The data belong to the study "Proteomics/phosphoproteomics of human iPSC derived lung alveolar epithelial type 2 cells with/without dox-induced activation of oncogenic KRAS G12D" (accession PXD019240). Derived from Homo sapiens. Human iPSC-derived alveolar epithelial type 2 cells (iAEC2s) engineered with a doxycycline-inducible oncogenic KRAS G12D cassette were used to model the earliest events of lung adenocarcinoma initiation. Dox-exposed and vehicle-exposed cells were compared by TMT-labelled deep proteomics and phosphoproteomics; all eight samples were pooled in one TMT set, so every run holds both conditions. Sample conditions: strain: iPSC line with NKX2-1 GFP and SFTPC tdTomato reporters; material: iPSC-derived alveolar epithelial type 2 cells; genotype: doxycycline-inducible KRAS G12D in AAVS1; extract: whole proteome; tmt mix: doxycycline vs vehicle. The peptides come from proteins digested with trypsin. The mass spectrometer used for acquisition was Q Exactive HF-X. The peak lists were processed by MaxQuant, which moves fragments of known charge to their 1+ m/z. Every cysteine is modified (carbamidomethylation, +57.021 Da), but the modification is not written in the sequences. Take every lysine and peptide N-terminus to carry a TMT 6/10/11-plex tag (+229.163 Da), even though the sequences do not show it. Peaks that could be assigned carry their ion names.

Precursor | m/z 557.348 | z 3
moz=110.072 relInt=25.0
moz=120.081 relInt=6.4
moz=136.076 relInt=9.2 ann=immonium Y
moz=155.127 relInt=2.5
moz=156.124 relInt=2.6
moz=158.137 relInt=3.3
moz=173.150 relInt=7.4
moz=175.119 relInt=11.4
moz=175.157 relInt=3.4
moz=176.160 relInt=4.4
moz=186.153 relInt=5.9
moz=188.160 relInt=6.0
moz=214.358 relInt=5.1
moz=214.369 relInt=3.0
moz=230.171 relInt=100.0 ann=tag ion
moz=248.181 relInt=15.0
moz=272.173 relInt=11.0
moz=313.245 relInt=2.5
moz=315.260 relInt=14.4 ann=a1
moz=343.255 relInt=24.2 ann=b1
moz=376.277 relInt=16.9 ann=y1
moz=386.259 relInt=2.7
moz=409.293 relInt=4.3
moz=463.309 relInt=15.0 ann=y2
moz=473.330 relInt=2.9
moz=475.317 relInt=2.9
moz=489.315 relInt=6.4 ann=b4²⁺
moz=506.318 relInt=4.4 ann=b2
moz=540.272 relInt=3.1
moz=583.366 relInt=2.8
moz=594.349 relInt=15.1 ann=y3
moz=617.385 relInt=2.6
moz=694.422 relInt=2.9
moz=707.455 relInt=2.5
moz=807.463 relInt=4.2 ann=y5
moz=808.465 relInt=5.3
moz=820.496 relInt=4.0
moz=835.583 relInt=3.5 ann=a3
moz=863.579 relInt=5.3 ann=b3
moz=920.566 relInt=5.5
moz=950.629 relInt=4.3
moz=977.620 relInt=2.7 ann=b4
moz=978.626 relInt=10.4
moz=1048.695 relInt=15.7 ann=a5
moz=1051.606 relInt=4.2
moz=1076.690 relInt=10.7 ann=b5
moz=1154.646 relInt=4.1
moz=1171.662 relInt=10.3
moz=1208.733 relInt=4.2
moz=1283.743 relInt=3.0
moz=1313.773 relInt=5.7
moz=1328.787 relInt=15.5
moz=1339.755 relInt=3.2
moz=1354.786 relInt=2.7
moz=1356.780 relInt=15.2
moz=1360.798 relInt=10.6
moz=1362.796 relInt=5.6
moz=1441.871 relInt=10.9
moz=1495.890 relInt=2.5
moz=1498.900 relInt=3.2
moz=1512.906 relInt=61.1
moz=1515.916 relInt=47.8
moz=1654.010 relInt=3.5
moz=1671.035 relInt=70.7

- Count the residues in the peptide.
  The peptide has 8 residues.

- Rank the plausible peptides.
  {"IYKNVMSK": "almost certain"}

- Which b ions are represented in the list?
  b1, b2, b3, b4 and b5.

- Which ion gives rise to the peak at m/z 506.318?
  What appears at m/z 506.318 is b2, namely the first 2 residues (IY), charge 1+.

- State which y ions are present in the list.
  y1, y2, y3 and y5.